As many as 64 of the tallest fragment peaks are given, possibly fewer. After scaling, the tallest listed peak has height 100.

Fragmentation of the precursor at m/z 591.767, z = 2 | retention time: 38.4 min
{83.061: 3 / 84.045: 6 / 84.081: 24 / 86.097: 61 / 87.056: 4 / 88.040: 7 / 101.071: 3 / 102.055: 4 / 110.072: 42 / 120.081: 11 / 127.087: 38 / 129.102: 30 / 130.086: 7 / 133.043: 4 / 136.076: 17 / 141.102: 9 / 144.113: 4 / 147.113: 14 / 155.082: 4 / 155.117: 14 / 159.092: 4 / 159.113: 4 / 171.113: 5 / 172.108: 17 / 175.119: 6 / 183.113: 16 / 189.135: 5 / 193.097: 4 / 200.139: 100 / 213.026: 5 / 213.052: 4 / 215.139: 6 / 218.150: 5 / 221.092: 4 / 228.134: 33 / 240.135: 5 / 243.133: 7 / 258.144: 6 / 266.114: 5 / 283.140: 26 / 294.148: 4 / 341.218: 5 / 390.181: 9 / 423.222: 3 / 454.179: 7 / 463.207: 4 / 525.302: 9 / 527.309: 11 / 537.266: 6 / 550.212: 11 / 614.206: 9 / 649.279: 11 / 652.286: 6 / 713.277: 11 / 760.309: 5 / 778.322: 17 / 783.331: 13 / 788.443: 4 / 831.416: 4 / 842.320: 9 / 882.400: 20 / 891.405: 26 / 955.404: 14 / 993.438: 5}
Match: NIIEVC(+57.02)C(+57.02)M(+15.99)K, almost certain
PTMs: carbamidomethylation on C6, carbamidomethylation on C7 and oxidation on M8
Chemical formula: C47H83N13O16S3
Calculated monoisotopic mass: 1181.5243 Da
Matched intensity: 53%
Bond coverage: 7 of 8
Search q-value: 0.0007
From protein: EGF-like domain-containing protein (DPMN_004896, A0A9D4MSG1)
Position in protein: 63-71
Labelled peaks:
147.113	y1
294.148	y2
454.179	y3
614.206	y4
713.277	y5
842.320	y6
955.404	y7
228.134	b2
341.218	b3
129.102	y1-H2O
130.086	y1-NH3
390.181	y3-CH4SO
550.212	y4-CH4SO
649.279	y5-CH4SO
778.322	y6-CH4SO
891.405	y7-CH4SO
87.056	a1
200.139	a2
84.045	immonium E-H2O
84.081	immonium K-NH3
86.097	immonium L/I
102.055	immonium E
133.043	immonium C(cam)

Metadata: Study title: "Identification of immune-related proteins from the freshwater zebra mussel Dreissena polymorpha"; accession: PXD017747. Source organism: Dreissena polymorpha. The sample was digested using trypsin. Spectra from Q Exactive HF.